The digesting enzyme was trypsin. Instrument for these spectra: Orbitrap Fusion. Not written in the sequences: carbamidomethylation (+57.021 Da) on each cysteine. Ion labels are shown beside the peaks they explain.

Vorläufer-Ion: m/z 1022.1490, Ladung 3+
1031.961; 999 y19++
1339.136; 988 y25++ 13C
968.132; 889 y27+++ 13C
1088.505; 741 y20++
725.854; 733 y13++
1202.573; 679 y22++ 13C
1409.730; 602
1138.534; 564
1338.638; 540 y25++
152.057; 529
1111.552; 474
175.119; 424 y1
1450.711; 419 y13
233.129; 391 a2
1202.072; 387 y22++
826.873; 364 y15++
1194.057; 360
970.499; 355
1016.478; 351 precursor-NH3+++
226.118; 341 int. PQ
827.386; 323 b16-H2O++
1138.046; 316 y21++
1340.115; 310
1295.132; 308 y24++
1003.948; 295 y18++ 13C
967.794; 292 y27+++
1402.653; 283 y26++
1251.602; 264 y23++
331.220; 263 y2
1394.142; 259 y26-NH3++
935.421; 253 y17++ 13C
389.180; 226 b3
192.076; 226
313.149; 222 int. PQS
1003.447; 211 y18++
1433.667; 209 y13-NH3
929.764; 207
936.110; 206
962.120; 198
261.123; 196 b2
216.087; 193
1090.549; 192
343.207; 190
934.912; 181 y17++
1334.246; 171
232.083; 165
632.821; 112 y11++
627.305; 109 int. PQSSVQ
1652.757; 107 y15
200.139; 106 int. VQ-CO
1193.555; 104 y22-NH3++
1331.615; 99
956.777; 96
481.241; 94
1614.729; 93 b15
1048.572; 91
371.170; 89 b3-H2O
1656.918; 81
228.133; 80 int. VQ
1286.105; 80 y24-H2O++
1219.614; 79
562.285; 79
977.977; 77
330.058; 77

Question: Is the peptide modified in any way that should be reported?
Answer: The answer is no.

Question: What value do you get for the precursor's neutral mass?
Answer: Using (m/z − 1.00728) × 3, the mass is 3063.425 Da.

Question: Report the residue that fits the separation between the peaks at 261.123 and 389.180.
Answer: With a residue mass of 128.059, glutamine (Q) matches the gap of 128.057.

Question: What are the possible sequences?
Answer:
1) YPQSSVQVIGHTDSDGEAAYNQGLSERR: 99%